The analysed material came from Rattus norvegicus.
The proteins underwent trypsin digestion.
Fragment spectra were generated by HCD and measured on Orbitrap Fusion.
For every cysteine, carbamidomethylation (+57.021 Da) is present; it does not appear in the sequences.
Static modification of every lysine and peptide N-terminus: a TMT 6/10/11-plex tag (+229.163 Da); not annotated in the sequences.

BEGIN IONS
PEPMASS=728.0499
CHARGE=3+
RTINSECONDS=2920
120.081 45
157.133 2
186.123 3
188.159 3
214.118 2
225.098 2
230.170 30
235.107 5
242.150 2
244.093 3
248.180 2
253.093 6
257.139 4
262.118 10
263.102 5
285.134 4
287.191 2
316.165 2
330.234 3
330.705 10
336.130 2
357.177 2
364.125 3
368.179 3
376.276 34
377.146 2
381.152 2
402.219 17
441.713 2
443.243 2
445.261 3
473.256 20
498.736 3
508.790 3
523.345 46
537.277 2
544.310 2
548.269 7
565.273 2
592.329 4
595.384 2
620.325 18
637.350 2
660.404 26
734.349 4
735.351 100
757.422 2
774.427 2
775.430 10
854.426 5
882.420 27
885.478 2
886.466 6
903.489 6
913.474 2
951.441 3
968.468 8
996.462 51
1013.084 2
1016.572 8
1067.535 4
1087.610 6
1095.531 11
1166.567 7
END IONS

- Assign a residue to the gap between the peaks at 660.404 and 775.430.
  The gap comes to 115.026. The residue that fits is aspartate (D), residue mass 115.027.

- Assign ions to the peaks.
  {"y1": 376.276, "y2": 523.345, "y3": 660.404, "y3++": 330.705, "y4": 775.430, "y5": 903.489, "y6": 1016.572, "y6++": 508.790, "y7": 1087.610, "y7++": 544.310, "b1": 287.191, "b2": 402.219, "b3": 473.256, "b4": 620.325, "b5": 735.351, "b6": 882.420, "b7": 996.462, "b8": 1095.531, "b9": 1166.567, "y4-H2O": 757.422, "y5-H2O": 885.478, "y5-NH3": 886.466, "y5-H2O++": 443.243, "a3": 445.261, "a4": 592.329, "a6": 854.426, "a7": 968.468, "a8": 1067.535, "int(NV-CO)": 186.123, "int(NV)": 214.118, "int(DH-CO)": 225.098, "int(FD-CO)": 235.107, "int(LQ)": 242.150, "int(QD)": 244.093, "int(DH)": 253.093, "int(HF-CO)": 257.139, "int(FN)": 262.118, "int(FD)": 263.102, "int(HF)": 285.134, "int(LQD)": 357.177, "int(DFN)": 377.146, "int(QDH)": 381.152, "imm(F)": 120.081, "tag ion": 230.170}

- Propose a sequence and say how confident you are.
  GDAFDFNVALQDHFK
Estimated probability: 99%

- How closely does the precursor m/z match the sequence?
  Taking 728.0493 as the calculated m/z, the error equals +0.8 ppm.

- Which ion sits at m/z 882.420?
  That peak, m/z 882.420, is b6: the first 6 residues (GDAFDF), charge 1+.

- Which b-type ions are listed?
  b1, b2, b3, b4, b5, b6, b7, b8 and b9.

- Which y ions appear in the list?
  y1, y2, y3, y4, y5, y6 and y7.